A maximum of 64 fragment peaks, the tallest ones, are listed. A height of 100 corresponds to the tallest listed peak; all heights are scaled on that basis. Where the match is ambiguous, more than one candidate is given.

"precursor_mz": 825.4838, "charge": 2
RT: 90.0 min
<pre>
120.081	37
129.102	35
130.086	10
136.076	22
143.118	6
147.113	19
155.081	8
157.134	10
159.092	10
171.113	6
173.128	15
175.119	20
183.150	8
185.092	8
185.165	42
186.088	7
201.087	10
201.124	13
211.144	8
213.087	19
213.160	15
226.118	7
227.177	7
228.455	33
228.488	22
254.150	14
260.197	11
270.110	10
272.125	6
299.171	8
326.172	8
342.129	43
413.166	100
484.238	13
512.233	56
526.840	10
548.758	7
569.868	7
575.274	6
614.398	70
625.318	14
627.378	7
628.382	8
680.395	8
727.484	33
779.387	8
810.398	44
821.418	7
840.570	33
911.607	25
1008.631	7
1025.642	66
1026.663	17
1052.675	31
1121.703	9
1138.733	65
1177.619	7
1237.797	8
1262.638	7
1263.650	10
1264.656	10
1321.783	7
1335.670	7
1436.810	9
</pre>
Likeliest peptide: [Gln->pyro-Glu]-QTEAVLNALLPTLRK
Confidence: 99%
Alternatives: nothing close
Modifications: cyclisation to pyroglutamate on the N-terminus | Elemental formula: C74H128N20O22 | Mass error: +1.1 ppm | Share of listed intensity explained: 65% | Backbone bonds with an ion: 10 of 14 | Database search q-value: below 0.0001 | Source protein: Kinesin-like protein KIF18A (KIF18A, Q8NI77) | Organism: Homo sapiens | Residues whose order the peaks leave open: Q1-T2, P11-R14
Explained peaks: 147.11 is y1 | 614.40 is y5 | 727.48 is y6 | 840.57 is y7 | 911.61 is y8 | 1025.64 is y9 | 1138.73 is y10 | 569.87 is y10 2+ | 1237.80 is y11 | 213.09 is b2 | 342.13 is b3 | 413.17 is b4 | 512.23 is b5 | 625.32 is b6 | 810.40 is b8 | 129.10 is y1-H2O | 130.09 is y1-NH3 | 1121.70 is y10-NH3 | 185.09 is a2 | 484.24 is a5 | 143.12 is internal AV-CO | 171.11 is internal AV | 183.15 is internal LP-CO | 185.17 is internal VL-CO | 186.09 is internal NA | 201.09 is internal EA | 211.14 is internal LP | 213.16 is internal VL | 227.18 is internal LL | 299.17 is internal LNA

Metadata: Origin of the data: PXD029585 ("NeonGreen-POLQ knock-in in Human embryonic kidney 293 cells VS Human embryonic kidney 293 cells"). The biological source of the sample is Homo sapiens. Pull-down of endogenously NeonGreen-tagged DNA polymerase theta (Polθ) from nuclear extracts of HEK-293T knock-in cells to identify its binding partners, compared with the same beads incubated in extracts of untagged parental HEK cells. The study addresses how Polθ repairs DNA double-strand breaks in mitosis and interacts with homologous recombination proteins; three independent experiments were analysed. Enzyme used for proteolysis: trypsin. MS/MS on Orbitrap Exploris 480, fragmentation by HCD.